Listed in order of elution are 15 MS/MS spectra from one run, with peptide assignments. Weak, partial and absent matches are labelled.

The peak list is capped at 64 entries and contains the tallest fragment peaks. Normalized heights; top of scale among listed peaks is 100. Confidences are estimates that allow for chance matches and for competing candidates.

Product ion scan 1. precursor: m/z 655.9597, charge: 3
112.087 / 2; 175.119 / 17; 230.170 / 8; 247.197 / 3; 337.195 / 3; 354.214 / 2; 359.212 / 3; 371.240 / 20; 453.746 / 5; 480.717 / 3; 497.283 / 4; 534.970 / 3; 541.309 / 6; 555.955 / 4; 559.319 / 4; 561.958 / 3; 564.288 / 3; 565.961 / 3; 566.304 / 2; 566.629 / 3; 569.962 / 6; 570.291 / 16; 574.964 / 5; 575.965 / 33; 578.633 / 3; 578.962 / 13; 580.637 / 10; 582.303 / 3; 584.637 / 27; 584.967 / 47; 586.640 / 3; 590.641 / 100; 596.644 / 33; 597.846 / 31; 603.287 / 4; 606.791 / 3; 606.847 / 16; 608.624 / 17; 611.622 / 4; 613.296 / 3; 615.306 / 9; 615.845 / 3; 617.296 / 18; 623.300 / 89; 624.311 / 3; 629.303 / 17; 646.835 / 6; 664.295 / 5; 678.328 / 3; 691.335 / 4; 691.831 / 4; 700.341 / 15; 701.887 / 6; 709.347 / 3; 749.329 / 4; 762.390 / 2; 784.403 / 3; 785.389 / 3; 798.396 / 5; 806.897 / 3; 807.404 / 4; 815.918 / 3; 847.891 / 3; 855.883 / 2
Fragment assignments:
mz,ion
112.087,Imm-R-NH3
175.119,y1+
230.170,cleaved tag
337.195,b4++
354.214,y3-NH3+
359.212,b1+
371.240,y3+
541.309,y5-H3PO4+
615.306,b9-H3PO4++
623.300,precursor-H3PO4+++
664.295,b9++
749.329,b11-H3PO4++
Top hit: [TMT6plex]-EASRES[Phospho]SRDTS[Phospho]PVR (prob. 40%); else [TMT6plex]-EASRESS[Phospho]RDTS[Phospho]PVR (prob. 40%); else [TMT6plex]-EAS[Phospho]RESSRDTS[Phospho]PVR (prob. 5%)

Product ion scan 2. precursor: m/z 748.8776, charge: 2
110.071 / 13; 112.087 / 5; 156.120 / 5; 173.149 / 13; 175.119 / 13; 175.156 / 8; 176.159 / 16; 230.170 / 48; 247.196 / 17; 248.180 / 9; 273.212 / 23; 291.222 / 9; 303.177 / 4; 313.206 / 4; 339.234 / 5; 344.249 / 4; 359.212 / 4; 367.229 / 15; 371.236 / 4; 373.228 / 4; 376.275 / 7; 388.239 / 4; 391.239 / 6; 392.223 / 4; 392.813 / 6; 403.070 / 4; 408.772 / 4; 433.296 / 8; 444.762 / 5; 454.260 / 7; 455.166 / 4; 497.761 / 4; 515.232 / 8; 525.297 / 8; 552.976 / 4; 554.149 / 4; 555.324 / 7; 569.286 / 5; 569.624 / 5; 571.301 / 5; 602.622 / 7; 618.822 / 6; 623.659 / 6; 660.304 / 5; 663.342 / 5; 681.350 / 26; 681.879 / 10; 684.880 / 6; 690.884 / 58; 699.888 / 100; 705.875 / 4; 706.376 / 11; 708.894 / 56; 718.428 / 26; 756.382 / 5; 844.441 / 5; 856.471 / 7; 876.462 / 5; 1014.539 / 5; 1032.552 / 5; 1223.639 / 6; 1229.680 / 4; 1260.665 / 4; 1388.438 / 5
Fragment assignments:
mz,ion
110.071,Imm-H
230.170,cleaved tag
339.234,a1+
367.229,b1+
376.275,y1+
433.296,y2+
454.260,b2+
525.297,b3+
681.350,b5-H3PO4+
699.888,precursor-H3PO4++
718.428,y5+
1032.552,y9-H3PO4+
Top hit: [TMT6plex]-HSASS[Phospho]PTSGK[TMT6plex] (prob. 75%); else [TMT6plex]-HSAS[Phospho]SPTSGK[TMT6plex] (prob. 20%)

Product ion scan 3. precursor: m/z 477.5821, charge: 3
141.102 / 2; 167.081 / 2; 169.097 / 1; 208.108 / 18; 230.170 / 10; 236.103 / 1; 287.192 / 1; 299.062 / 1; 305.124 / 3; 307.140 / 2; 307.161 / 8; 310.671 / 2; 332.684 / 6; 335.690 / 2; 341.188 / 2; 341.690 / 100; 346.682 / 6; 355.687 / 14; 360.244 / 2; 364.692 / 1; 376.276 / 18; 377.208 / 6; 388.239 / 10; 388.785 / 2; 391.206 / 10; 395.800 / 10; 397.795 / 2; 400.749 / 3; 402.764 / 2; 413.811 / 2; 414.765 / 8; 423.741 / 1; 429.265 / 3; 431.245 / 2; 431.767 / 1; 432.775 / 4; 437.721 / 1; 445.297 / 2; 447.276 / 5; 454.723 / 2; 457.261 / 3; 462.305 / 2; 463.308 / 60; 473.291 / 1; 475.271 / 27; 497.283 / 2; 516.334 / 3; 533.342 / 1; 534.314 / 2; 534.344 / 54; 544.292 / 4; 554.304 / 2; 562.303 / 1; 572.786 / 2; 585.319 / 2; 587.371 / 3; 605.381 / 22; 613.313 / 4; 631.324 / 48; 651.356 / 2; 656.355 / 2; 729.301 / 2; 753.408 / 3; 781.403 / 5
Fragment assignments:
mz,ion
141.102,int(PA-CO)
169.097,int(PA)
230.170,cleaved tag
287.192,b1+
360.244,a2+
376.276,y1+
388.239,b2+
445.297,y2-H2O+
447.276,a3+
457.261,b3-H2O+
463.308,y2+
475.271,b3+
516.334,y3-H2O+
534.344,y3+
544.292,b4-H2O+
562.303,b4+
587.371,y4-H2O+
605.381,y4+
631.324,b5-H3PO4+
729.301,b5+
Top hit: [TMT6plex]-GTSSS[Phospho]PAASK[TMT6plex] (prob. 95%)

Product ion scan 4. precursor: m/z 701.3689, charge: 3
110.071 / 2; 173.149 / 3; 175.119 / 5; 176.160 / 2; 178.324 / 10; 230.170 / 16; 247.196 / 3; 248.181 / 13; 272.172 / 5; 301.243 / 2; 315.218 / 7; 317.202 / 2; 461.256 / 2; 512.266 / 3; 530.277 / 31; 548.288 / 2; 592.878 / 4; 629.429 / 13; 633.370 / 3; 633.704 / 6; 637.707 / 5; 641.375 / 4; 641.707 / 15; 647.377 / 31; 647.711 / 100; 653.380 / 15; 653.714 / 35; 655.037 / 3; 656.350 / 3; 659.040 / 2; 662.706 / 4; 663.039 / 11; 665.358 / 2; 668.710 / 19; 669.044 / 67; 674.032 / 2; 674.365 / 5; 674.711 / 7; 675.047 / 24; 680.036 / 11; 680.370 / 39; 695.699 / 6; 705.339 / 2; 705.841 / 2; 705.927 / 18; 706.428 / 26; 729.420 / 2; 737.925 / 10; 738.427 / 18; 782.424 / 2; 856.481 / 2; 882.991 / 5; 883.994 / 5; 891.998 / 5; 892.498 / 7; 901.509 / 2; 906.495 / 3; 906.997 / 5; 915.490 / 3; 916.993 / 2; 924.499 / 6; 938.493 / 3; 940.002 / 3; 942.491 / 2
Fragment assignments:
mz,ion
175.119,y1+
230.170,cleaved tag
272.172,y2+
315.218,y3++
317.202,b1+
461.256,b3+
530.277,b4-H3PO4+
629.429,y3+
668.710,precursor-H3PO4+++
680.036,precursor-CH4SO+++
695.699,precursor-NH3+++
705.927,y8-CH4SO++
706.428,y8-CH4SO++ isotope
737.925,y8++
Top hit: [TMT6plex]-SGSS[Phospho]PEM[Oxidation]K[TMT6plex]DK[TMT6plex]PR (prob. 98%)

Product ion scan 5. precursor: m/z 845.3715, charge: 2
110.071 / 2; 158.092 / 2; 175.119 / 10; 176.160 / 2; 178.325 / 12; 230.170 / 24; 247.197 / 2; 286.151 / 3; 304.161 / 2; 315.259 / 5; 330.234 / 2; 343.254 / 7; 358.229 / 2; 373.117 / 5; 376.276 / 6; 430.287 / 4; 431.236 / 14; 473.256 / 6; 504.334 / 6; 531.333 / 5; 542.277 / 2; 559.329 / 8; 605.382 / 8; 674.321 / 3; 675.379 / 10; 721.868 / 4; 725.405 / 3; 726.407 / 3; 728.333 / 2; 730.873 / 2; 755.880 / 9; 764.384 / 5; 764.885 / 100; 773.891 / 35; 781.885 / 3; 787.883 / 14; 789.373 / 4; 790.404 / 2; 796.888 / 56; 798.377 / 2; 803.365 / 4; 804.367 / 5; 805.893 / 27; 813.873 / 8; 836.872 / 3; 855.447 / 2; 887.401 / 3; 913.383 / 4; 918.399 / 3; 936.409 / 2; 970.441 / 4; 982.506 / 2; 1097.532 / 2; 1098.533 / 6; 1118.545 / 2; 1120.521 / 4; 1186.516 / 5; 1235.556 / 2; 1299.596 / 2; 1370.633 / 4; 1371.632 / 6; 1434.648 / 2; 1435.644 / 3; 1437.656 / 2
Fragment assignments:
mz,ion
158.092,y1-NH3+
175.119,y1+
230.170,cleaved tag
286.151,y2-NH3+
315.259,a1+
343.254,b1+
430.287,b2+
431.236,y3+
531.333,a3+
559.329,b3+
674.321,y5+
803.365,y6+
Top hit: [TMT6plex]-LSEM[Oxidation]T[Phospho]EQDQQR (prob. 90%)

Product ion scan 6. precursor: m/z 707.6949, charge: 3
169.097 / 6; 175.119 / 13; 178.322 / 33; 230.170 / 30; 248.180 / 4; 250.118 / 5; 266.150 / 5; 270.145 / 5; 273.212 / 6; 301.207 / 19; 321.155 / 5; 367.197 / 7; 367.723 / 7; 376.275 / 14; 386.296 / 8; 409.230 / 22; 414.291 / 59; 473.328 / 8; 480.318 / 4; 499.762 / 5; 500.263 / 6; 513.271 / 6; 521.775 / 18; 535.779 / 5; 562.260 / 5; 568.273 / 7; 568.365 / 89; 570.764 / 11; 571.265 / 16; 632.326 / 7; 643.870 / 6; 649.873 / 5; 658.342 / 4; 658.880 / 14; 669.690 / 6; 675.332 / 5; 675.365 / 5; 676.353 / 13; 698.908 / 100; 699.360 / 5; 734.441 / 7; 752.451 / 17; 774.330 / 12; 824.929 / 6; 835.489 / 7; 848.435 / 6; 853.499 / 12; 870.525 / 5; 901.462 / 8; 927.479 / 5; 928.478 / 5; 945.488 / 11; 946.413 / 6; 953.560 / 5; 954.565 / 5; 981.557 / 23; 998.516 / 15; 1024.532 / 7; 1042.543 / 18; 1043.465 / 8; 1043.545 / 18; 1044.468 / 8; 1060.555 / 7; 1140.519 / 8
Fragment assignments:
mz,ion
169.097,int(PA)
175.119,y1+
230.170,cleaved tag
266.150,int(PPA)
270.145,int(PAT)
273.212,a1+
301.207,b1+
367.197,int(PPAT)
386.296,a2+
409.230,y3+
414.291,b2+
521.775,y10-H3PO4++
568.273,int(PGPSTQ)
568.365,b4+
570.764,y10++
676.353,y6-H3PO4+
734.441,b6-H2O+
752.451,b6+
774.330,y6+
835.489,b7-H2O+
848.435,y8-H3PO4+
853.499,b7+
945.488,y9-H3PO4+
946.413,y8+
953.560,a8+
954.565,a8+ isotope
981.557,b8+
1042.543,y10-H3PO4+
1043.465,y9+
1043.545,y10-H3PO4+ isotope
1044.468,y9+ isotope
1140.519,y10+
Top hit: [TMT6plex]-ALPGPSTQPPATPTS[Phospho]PHR (prob. 95%); else [TMT6plex]-ALPGPSTQPPATPT[Phospho]SPHR (prob. 5%)

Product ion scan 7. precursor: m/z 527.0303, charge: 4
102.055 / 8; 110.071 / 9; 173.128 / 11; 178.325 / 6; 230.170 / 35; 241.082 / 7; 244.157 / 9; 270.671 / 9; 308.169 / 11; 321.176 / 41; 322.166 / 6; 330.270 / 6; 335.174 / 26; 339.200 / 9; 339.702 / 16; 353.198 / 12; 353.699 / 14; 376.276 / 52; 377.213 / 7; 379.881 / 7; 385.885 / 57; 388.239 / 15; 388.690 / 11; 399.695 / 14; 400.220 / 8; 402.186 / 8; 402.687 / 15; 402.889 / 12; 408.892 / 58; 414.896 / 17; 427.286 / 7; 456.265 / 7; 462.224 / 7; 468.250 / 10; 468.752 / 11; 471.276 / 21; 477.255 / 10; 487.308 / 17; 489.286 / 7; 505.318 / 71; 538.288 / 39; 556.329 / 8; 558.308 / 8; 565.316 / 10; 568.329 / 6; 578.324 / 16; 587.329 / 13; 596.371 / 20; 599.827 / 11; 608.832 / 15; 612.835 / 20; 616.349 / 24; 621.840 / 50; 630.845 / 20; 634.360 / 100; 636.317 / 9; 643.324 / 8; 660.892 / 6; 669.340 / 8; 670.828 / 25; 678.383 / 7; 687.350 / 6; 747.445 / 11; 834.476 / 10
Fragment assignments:
mz,ion
102.055,Imm-E
230.170,cleaved tag
244.157,y2-H2O++
376.276,y1+
388.239,b2+
471.276,b3-H2O+
487.308,y2-H2O+
489.286,b3+
505.318,y2+
558.308,b4-H3PO4+
587.329,b7-H3PO4++
596.371,y6++
616.349,y3-H2O+
630.845,b8-H3PO4++
634.360,y3+
636.317,b7++
660.892,y7++
670.828,b8-H2O++
687.350,b5-H3PO4+
747.445,y4+
834.476,y5+
Top hit: [TMT6plex]-SATS[Phospho]EEK[TMT6plex]SLEEK[TMT6plex] (prob. 85%); else [TMT6plex]-SAT[Phospho]SEEK[TMT6plex]SLEEK[TMT6plex] (prob. 15%)

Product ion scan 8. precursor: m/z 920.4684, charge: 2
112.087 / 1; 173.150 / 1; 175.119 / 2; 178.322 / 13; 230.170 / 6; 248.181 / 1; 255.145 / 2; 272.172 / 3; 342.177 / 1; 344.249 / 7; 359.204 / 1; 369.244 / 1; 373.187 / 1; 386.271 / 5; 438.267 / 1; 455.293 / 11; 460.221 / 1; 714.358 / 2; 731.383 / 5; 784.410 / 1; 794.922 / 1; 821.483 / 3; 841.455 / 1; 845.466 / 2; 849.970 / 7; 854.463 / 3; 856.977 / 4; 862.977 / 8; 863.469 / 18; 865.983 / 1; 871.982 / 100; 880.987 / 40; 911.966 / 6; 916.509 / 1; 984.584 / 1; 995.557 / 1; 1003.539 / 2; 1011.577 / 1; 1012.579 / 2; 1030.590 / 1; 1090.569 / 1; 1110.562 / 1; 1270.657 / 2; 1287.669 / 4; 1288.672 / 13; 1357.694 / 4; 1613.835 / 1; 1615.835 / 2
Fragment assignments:
mz,ion
112.087,Imm-R-NH3
175.119,y1+
230.170,cleaved tag
255.145,y2-NH3+
272.172,y2+
342.177,y3-NH3+
359.204,y3+
386.271,b1+
455.293,b2-H3PO4+
714.358,y6-NH3+
731.383,y6+
1011.577,b8-H3PO4+
1287.669,y12+
Top hit: [TMT6plex]-RS[Phospho]PTSSAIPFQSPR (prob. 90%)

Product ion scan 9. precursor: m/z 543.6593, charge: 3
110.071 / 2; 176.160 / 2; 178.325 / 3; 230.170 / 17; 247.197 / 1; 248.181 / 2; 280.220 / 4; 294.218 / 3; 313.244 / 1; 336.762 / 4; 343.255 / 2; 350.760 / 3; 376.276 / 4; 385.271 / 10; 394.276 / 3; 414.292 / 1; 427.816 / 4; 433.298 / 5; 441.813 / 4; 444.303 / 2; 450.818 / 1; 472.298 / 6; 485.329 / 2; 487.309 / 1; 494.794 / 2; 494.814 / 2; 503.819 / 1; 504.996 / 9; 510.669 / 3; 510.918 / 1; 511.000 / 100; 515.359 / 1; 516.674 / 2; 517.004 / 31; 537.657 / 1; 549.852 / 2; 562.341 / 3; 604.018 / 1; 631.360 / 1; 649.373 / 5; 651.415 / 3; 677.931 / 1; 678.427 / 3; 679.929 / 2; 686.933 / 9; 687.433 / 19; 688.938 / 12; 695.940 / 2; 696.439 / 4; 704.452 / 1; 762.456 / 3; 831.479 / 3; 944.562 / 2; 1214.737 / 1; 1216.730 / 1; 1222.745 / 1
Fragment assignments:
mz,ion
230.170,cleaved tag
294.218,b1++
350.760,b2++
376.276,y1+
385.271,b3-H3PO4++
433.298,y2+
441.813,b4-H3PO4++
485.329,b5-H3PO4++
511.000,precursor-H3PO4+++
537.657,precursor-H2O+++
549.852,b6-H3PO4++
562.341,y3+
631.360,y4-H2O+
649.373,y4+
762.456,y5+
831.479,y6-H3PO4+
944.562,y7-H3PO4+
Top hit: [TMT6plex]-K[TMT6plex]LS[Phospho]LSEGK[TMT6plex] (prob. 99%)

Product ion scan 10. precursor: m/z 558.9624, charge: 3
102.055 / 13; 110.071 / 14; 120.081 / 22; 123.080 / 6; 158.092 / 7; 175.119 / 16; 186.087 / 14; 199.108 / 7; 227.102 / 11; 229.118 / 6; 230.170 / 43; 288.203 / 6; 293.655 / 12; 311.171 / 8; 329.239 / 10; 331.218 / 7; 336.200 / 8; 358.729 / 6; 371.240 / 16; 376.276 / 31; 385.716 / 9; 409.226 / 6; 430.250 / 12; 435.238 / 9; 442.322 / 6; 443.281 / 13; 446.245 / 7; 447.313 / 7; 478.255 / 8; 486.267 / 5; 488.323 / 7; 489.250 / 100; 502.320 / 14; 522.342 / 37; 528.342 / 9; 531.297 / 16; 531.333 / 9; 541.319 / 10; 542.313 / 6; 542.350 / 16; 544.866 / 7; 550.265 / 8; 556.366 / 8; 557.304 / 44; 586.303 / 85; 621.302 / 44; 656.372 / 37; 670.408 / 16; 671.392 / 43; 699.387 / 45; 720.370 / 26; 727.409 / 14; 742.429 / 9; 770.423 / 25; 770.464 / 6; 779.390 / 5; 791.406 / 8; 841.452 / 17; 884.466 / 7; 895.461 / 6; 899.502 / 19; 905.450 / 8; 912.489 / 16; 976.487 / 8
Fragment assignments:
mz,ion
158.092,y1-NH3+
175.119,y1+
230.170,cleaved tag
288.203,y2+
371.240,y3-CH4SO+
435.238,y3+
486.267,y4-CH4SO+
489.250,b3+
550.265,y4+
557.304,y5-CH4SO+
586.303,b4+
621.302,y5+
656.372,y6-CH4SO+
671.392,a5+
699.387,b5+
720.370,y6+
727.409,y7-CH4SO+
742.429,a6+
770.423,b6+
791.406,y7+
841.452,y8-CH4SO+
884.466,b7+
905.450,y8+
912.489,y9-CH4SO+
976.487,y9+
Top hit: [TMT6plex]-SGDPIANAVADM[Oxidation]LR (prob. 99%)

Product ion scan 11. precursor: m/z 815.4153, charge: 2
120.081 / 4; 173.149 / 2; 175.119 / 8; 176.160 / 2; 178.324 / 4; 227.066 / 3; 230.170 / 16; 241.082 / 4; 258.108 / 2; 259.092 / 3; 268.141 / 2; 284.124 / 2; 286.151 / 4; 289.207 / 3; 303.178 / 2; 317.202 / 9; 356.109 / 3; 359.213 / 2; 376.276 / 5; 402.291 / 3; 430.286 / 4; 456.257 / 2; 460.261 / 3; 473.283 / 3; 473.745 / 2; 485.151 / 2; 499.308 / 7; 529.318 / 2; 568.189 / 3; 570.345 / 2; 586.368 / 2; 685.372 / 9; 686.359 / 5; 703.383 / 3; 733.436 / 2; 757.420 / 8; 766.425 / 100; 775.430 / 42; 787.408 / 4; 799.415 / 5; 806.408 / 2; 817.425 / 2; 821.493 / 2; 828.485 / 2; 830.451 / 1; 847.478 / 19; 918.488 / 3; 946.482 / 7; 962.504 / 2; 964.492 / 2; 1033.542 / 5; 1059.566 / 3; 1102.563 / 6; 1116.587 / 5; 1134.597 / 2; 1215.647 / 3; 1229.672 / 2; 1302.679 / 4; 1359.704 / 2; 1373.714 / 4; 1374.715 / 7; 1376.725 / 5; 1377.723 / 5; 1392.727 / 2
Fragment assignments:
mz,ion
120.081,Imm-F
175.119,y1+
230.170,cleaved tag
286.151,y2-NH3+
289.207,a1+
303.178,y2+
317.202,b1+
402.291,a2+
430.286,b2+
456.257,y4-NH3+
473.283,y4+
499.308,b3-H3PO4+
570.345,b4-H3PO4+
586.368,y5+
685.372,b5-H3PO4+
733.436,y6+
766.425,precursor-H3PO4++
799.415,b6-H3PO4+
806.408,precursor-H2O++
830.451,y7-NH3+
847.478,y7+
946.482,b7-H3PO4+
962.504,y8+
1033.542,y9+
1059.566,b8-H3PO4+
1102.563,y10-H3PO4+
1116.587,b9-H3PO4+
1215.647,y11-H3PO4+
1229.672,b10-H3PO4+
Top hit: [TMT6plex]-SLS[Phospho]ADNFIGIQR (prob. 99%)

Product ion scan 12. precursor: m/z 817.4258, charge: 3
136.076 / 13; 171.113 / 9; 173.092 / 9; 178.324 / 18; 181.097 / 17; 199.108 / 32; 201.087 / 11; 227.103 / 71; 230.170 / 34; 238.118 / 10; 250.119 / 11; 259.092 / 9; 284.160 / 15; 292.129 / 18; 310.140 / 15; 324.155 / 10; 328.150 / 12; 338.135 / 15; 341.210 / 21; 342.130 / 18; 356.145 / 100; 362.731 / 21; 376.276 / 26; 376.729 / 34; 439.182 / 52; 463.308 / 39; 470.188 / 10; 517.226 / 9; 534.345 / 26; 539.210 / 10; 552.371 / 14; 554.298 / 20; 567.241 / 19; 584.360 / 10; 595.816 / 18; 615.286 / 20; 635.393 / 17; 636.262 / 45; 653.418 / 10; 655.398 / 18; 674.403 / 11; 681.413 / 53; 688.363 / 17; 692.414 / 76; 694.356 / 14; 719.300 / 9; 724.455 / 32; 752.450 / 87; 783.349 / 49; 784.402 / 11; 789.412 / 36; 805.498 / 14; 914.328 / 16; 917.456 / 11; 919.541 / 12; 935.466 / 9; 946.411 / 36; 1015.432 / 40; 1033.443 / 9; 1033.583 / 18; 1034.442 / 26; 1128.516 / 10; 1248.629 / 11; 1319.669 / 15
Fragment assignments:
mz,ion
136.076,Imm-Y
230.170,cleaved tag
376.276,y1+
463.308,y2+
534.345,y3+
635.393,y4+
674.403,y5-H2O+
692.414,y5+
783.349,b5+
805.498,y6+
919.541,y7+
935.466,b7-H3PO4+
946.411,b6+
1015.432,b7-H2O+
1033.443,b7+
1033.583,y8+
1128.516,b8-H2O+
Top hit: [TMT6plex]-SDT[Phospho]GLYSITAVNNLGTASK[TMT6plex] (prob. 90%); else [TMT6plex]-S[Phospho]DTGLYSITAVNNLGTASK[TMT6plex] (prob. 5%)

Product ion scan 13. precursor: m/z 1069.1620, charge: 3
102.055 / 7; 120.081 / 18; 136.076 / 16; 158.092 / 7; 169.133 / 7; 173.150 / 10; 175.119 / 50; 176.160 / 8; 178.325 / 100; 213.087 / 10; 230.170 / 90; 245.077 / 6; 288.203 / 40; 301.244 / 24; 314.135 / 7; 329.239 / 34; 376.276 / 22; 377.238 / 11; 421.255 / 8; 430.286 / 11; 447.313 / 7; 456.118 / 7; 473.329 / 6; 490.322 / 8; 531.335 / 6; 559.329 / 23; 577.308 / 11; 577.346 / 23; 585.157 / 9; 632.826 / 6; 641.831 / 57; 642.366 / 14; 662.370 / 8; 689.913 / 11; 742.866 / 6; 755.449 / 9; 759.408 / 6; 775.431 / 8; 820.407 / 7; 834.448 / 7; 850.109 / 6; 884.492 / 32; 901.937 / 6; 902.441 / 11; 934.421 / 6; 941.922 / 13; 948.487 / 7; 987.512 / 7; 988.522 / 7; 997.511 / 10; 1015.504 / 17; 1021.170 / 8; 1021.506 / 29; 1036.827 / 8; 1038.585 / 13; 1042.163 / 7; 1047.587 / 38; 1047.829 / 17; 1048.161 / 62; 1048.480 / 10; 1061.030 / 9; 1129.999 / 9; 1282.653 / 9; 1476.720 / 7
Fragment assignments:
mz,ion
102.055,Imm-E
120.081,Imm-F
136.076,Imm-Y
158.092,y1-NH3+
175.119,y1+
230.170,cleaved tag
301.244,a1+
329.239,b1+
421.255,y3+
430.286,b2+
456.118,int(PDY[Phospho])
531.335,a3+
559.329,b3+
577.308,y9++
577.346,y5+
585.157,int(PDY[Phospho]E)
632.826,y10-H2O++
641.831,y10++
642.366,b4-CH4SO+
755.449,b5-CH4SO+
820.407,y13++
834.448,y7+
884.492,b6-CH4SO+
941.922,y14++
948.487,b6+
997.511,y8+
1047.829,precursor-CH4SO+++
1282.653,y10+
Top hit: [TMT6plex]-VTEM[Oxidation]LEYPDY[Phospho]ELDERYQEGVFVR (prob. 65%); else [TMT6plex]-VTEM[Oxidation]LEY[Phospho]PDYELDERYQEGVFVR (prob. 35%)

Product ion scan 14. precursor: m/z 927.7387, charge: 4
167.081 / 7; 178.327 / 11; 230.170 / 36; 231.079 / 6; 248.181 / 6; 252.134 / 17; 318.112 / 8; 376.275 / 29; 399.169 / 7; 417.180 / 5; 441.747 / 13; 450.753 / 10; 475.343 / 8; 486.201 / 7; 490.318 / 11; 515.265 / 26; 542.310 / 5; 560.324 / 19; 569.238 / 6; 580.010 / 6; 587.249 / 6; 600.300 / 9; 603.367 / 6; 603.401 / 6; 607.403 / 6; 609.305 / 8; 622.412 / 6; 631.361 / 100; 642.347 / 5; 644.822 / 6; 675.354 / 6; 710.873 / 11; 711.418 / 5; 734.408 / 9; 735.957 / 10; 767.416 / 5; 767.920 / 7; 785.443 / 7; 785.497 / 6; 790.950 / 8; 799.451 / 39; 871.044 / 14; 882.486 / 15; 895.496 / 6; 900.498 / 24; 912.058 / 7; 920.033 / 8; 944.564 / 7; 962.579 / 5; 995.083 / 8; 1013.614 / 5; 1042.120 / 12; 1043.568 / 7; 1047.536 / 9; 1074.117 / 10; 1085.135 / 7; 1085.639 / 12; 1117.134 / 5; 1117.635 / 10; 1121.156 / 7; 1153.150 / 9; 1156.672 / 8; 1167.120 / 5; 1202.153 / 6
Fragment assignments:
mz,ion
230.170,cleaved tag
376.275,y1+
417.180,int(PATM[Oxidation])
490.318,y2+
542.310,b3-H2O+
560.324,b3+
603.367,a4+
603.401,y3+
607.403,y7-H3PO4++
631.361,b4+
711.418,y8-H2O++
735.957,y9-H3PO4++
799.451,b6+
882.486,b7-H2O+
900.498,b7+
1043.568,y14++
1047.536,b8+
1117.134,y17-H3PO4++
1117.635,y17-H3PO4++ isotope
Top hit: [TMT6plex]-QTTAPATM[Oxidation]STAASGTTM[Oxidation]GLVEQAK[TMT6plex]S[Phospho]LLNK[TMT6plex] (prob. 70%); else [TMT6plex]-QTTAPATM[Oxidation]S[Phospho]TAASGTTM[Oxidation]GLVEQAK[TMT6plex]SLLNK[TMT6plex] (prob. 10%)

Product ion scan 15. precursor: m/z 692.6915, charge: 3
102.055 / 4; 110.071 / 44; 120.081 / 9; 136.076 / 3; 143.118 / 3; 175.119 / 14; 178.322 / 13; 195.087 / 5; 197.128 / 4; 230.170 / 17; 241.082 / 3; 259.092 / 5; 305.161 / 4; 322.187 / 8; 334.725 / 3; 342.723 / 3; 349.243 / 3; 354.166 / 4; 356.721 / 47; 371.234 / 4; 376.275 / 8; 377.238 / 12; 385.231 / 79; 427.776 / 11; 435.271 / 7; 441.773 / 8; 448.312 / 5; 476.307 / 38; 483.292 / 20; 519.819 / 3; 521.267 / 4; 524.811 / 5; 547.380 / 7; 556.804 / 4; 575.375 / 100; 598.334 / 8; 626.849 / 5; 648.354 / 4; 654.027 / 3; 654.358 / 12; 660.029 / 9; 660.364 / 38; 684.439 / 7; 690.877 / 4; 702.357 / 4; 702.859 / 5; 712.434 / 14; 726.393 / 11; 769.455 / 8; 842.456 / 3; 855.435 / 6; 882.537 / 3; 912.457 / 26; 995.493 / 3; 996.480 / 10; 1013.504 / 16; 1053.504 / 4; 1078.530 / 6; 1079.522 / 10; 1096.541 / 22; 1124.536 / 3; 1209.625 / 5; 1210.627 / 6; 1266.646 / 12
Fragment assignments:
mz,ion
102.055,Imm-E
110.071,Imm-H
120.081,Imm-F
136.076,Imm-Y
175.119,y1+
195.087,int(HG)
230.170,cleaved tag
305.161,y2-NH3+
322.187,y2+
349.243,a1+
356.721,b4++
377.238,b1+
385.231,b5++
435.271,y3+
441.773,b6++
448.312,a2+
476.307,b2+
483.292,b7-H3PO4++
547.380,a3+
575.375,b3+
598.334,y4+
626.849,b10-H3PO4++
660.029,precursor-H3PO4+++
684.439,a4+
690.877,b11-H3PO4++
702.357,y12-H3PO4++
702.859,y12-H3PO4++ isotope
712.434,b4+
726.393,y5+
769.455,b5+
855.435,y6+
882.537,b6+
912.457,y7+
995.493,y8-H2O+
996.480,y8-NH3+
1013.504,y8+
1096.541,y9-H3PO4+
1209.625,y10-H3PO4+
1210.627,y10-H3PO4+ isotope
1266.646,y11-H3PO4+
Top hit: [TMT6plex]-FVVHGLT[Phospho]TGEQYIFR (prob. 99%)

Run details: Organism of origin: Mus musculus. Tissue proteins extracted, trypsin digested, TMT 10-plex labeled and pooled; acetyl-lysine immunoaffinity enrichment, then TiO2 phosphopeptide enrichment of flow-through; 2D nanoLC-MS/MS on Dionex UltiMate 3000 with Orbitrap Fusion Lumos, MS2 quantification. Sample conditions: strain: C57BL/6J; material: quadriceps muscle; extract: TiO2 phosphopeptide enrichment (acetyl-lysine flow-through); sex: male; mixed groups: young, aged, aged + Corylin, pooled reference. Protease used: trypsin. Instrument for these spectra: Orbitrap Fusion Lumos.